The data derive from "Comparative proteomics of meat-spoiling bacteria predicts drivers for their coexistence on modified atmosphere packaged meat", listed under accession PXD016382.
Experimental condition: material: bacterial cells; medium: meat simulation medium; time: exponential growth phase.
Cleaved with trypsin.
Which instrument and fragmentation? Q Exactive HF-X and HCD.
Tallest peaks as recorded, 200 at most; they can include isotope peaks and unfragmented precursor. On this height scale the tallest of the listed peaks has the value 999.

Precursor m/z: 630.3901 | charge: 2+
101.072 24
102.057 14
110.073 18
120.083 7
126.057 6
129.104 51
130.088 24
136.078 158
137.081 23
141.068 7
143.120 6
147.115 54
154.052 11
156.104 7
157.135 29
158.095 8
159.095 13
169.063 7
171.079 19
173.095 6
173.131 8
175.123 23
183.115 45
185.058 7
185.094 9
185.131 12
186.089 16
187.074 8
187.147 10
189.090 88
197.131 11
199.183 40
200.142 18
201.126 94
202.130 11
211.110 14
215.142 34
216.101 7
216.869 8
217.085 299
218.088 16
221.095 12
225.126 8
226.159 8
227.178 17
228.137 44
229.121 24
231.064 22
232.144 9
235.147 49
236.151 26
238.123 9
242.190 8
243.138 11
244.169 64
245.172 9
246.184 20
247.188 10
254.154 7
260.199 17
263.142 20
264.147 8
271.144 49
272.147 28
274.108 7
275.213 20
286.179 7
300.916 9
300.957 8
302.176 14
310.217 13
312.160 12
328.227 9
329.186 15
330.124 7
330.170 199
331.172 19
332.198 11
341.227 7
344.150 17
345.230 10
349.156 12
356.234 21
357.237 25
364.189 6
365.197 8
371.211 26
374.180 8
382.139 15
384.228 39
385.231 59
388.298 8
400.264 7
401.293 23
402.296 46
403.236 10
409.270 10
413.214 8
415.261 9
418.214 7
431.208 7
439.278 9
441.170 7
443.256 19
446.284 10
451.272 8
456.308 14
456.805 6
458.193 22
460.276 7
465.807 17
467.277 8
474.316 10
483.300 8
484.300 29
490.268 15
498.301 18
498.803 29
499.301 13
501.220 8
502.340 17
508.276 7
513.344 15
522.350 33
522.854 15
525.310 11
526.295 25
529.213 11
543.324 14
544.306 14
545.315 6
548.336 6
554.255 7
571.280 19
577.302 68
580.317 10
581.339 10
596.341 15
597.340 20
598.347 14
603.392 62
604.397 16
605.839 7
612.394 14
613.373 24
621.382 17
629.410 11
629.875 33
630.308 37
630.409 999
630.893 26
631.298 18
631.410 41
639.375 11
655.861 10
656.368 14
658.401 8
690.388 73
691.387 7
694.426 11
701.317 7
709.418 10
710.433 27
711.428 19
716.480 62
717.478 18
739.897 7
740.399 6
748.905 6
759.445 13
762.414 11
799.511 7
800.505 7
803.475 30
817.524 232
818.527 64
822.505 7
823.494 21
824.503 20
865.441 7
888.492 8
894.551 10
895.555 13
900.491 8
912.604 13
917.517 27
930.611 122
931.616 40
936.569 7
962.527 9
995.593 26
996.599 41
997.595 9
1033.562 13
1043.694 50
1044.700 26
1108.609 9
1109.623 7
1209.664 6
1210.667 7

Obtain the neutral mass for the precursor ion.
It comes to 1258.766 Da, via (m/z − 1.00728) × 2.

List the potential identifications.
SELLTITNLKK
Confidence: firm, 99%
Other contenders: none

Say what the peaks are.
102.06,imm E
129.10,y1-H2O
130.09,y1-NH3
147.12,y1
187.15,int. LT-CO
189.09,a2
197.13,int. LT-H2O
199.18,int. LL-CO
200.14,int. NL-CO
215.14,int. LT
216.10,int. TN
217.09,b2
218.09,b2 isotope
225.13,int. EL-H2O
227.18,int. LL
228.14,int. NL
242.19,int. LK
243.14,int. EL
275.21,y2
302.18,a3
310.22,int. LLT-H2O
312.16,b3-H2O
328.23,int. LLT
329.19,int. ITN
330.17,b3
331.17,b3 isotope
356.23,int. NLK
388.30,y3
400.26,y7-H2O++
409.27,y7++
415.26,a4
443.26,b4
465.81,y8++
502.34,y4
513.34,y9-H2O++
522.35,y9++
522.85,y9++ isotope
526.30,b5-H2O
544.31,b5
548.34,b10-H2O++
603.39,y5
604.40,y5 isotope
621.38,precursor-H2O++
639.38,b6-H2O
716.48,y6
717.48,y6 isotope
799.51,y7-H2O
800.51,y7-NH3
817.52,y7
818.53,y7 isotope
912.60,y8-H2O
930.61,y8
931.62,y8 isotope
1043.69,y9
1044.70,y9 isotope
Probable co-eluting peptide: DDLNLISSAGQK (2+, m/z 630.83): b2 231.06, y3 332.20, b3 344.15, y4 403.24, b4 458.19, y5 490.27, b5 571.28, y6 577.30, y7 690.39, y8 803.48, y9 917.52